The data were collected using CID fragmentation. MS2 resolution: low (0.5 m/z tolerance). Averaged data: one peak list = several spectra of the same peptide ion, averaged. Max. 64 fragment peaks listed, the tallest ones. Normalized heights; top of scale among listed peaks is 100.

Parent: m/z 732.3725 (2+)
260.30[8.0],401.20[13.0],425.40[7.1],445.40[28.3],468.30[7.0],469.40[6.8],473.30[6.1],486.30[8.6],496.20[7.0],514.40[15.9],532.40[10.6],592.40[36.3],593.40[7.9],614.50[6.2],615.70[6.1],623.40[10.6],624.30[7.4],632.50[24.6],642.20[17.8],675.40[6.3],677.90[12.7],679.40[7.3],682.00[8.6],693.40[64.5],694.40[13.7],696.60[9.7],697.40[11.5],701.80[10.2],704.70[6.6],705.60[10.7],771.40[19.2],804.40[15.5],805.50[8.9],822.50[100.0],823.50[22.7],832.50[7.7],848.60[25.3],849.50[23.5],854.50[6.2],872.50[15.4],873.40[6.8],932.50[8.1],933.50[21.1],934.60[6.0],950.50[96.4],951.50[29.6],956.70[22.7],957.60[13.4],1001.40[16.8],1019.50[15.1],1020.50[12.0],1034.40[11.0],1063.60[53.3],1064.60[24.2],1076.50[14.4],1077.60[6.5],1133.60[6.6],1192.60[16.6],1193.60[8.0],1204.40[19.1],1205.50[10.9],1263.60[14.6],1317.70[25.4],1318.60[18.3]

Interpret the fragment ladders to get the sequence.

A precursor at m/z 732.3725 with charge 2+ means a neutral mass of 1462.730 Da.

Take water plus a proton (19.018) as the start and read the y series from the C-terminus:
y2 260.30: +241.28 = a gap, perhaps K/Q + L/I
y4 445.40: +185.10 = a gap, perhaps A + N, or G + K/Q
y5 592.40: +147.00 = F
y6 693.40: +101.00 = T
y7 822.50: +129.10 = E
y8 950.50: +128.00 = K/Q
y9 1063.60: +113.10 = L/I
y10 1192.60: +129.00 = E
y11 1263.60: +71.00 = A
MH+ minus the last y ion: 200.14 = a gap, perhaps A + E, or C + P, or L/I + S, or T + V

The b-ion series, read from the N-terminus, with a start of 1.007 (one proton):
b? 401.20: +400.19 = a gap that this step does not resolve
b? 514.40: +113.20 = L/I
b? 642.20: +127.80 = K/Q
b? 771.40: +129.20 = E
b? 872.50: +101.10 = T
b? 1019.50: +147.00 = F
b? 1076.50: +57.00 = G
b? 1317.70: +241.20 = a gap, perhaps K/Q + L/I
From the last b ion to the whole peptide (MH+ - H2O): 128.03 = K/Q

Joining the ladders at b 1076.50 and y 260.30: 127.94 = K/Q
Joining the ladders at b 1317.70 and y 260.30: 113.26 = L/I

Reading, N- to C-terminus: <gap 200.14>AEL(K/Q)ETFG(K/Q)L(K/Q) (unresolved stretches are given as masses). I and L are not distinguished.

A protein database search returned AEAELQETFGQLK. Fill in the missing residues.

200.14 = AE (calculated 200.080)
The whole peptide comes to 1462.730 Da, against 1462.730 measured.

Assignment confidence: 99%
Annotation: 260.30 y_2, 401.20 b_4, 445.40 y_4, 486.30 a_5, 496.20 b_5-H2O, 514.40 b_5, 532.40 y_9^2, 592.40 y_5, 593.40 y_5+i, 632.50 y_11^2, 642.20 b_6, 675.40 y_6-H2O, 693.40 y_6, 694.40 y_6+i, 771.40 b_7, 822.50 y_7, 823.50 y_7+i, 854.50 b_8-H2O, 872.50 b_8, 873.40 b_8+i, 932.50 y_8-H2O, 933.50 y_8-NH3, 934.60 y_8-NH3+i, 950.50 y_8, 951.50 y_8+i, 1001.40 b_9-H2O, 1019.50 b_9, 1020.50 b_9+i, 1063.60 y_9, 1064.60 y_9+i, 1076.50 b_10, 1077.60 b_10+i, 1192.60 y_10, 1193.60 y_10+i, 1263.60 y_11, 1317.70 b_12, 1318.60 b_12+i